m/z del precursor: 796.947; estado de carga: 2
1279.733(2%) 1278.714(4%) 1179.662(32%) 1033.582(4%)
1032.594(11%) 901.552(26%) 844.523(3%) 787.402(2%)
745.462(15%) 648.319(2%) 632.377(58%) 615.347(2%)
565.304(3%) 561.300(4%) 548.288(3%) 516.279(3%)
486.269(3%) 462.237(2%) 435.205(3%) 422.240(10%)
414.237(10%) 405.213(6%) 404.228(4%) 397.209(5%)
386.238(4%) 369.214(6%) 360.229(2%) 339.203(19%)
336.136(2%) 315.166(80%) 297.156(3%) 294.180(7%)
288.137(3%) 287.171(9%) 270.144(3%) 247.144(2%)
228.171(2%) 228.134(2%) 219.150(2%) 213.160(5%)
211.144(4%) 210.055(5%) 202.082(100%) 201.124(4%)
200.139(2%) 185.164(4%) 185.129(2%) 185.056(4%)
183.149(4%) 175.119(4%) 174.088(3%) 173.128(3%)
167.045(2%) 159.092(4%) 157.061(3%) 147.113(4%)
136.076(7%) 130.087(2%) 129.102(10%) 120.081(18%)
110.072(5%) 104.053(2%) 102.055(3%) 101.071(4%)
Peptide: SNLVFMGVLPLQFK
Match confidence: confident
PTMs: none; Elemental formula: C76H121N17O18S; Calculated mass: 1591.8796 Da; Matched intensity: 86%; Measured neutral mass: 1591.879 Da; Stretches of unproven order: S1-N2, P10-L11
Identified fragments: 147.113 (y1), 294.180 (y2), 422.240 (y3), 632.377 (y5), 745.462 (y6), 844.523 (y7), 901.552 (y8), 1032.594 (y9), 1179.662 (y10), 202.082 (b2), 315.166 (b3), 414.237 (b4), 561.300 (b5), 129.102 (y1-18), 130.087 (y1-17), 404.228 (y3-18), 405.213 (y3-17), 615.347 (y5-17), 185.056 (b2-17), 297.156 (b3-18), 397.209 (b4-17), 174.088 (a2), 287.171 (a3), 386.238 (a4), 183.149 (int. LP-28), 185.164 (int. LV-28), 200.139 (int. NL-28), 211.144 (int. LP), 213.160 (int. LV), 219.150 (int. VF-28), 228.134 (int. NL), 247.144 (int. VF), 288.137 (int. MGV), 336.136 (int. FMG), 339.203 (int. PLQ), 360.229 (int. LVF), 435.205 (int. VFMG), 486.269 (int. PLQF), 101.071 (immonium Q), 104.053 (immonium M), 120.081 (immonium F)

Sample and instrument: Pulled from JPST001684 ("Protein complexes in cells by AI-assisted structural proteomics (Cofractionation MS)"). This sample is of Bacillus subtilis subsp. subtilis str. 168 origin. Sample conditions: strain: 168. Protein cleavage by trypsin. MS used: Q Exactive.